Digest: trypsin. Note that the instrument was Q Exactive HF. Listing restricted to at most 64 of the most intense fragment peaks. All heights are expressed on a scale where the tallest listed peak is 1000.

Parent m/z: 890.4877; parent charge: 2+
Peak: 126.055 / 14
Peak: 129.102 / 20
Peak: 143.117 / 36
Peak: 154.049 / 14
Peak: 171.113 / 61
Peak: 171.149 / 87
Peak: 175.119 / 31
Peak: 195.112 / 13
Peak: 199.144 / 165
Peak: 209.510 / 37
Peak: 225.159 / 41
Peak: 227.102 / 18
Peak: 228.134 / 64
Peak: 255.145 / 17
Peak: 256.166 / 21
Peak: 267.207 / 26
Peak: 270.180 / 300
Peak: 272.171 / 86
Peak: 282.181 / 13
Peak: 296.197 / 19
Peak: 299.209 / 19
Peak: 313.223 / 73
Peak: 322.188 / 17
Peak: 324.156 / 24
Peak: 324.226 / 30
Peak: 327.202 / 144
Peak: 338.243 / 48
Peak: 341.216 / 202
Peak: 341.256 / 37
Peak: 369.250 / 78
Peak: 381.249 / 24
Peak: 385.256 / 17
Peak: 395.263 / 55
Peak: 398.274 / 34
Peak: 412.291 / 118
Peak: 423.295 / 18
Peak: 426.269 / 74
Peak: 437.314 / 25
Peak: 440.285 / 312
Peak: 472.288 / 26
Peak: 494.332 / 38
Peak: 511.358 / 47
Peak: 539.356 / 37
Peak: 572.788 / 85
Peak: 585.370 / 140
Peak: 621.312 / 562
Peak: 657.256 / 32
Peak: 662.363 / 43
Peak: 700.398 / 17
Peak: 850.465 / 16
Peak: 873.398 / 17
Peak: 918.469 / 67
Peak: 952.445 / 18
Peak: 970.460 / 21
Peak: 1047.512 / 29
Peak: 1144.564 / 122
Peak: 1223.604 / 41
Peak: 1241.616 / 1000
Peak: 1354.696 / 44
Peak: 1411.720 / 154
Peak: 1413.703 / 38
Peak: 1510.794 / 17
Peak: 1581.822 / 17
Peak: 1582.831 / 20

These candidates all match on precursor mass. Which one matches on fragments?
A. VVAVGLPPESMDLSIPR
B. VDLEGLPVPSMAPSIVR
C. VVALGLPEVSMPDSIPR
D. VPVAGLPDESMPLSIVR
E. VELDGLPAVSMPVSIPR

A, that is, VVAVGLPPESMDLSIPR. Match counts for b and y ions: 21 for A, 2 for B, 9 for C, 2 for D and 5 for E.

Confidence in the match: 0.99
Peak identities: y11 (1241.616); y11++ (621.312); b3 (270.180); internal AVGL (341.216); b2 (199.144); y13 (1411.720); internal VAVG (327.202); y5 (585.370); y10 (1144.564); a2 (171.149); y2 (272.171); y10++ (572.788); b4 (369.250); b5 (426.269); y8 (918.469); internal AVG (228.134); internal VA (171.113); a6 (511.358); y12 (1354.696); y11-H2O (1223.604); a4 (341.256); b6 (539.356); internal VA-CO (143.117); a5 (398.274); internal PPESMD (657.256); y1 (175.119); y9 (1047.512); y4 (472.288); internal PPE (324.156); y15 isotope (1582.831); internal PE (227.102); y15 (1581.822); y6 (700.398); y2-NH3 (255.145); y14 (1510.794); y3 (385.256); internal PP (195.112)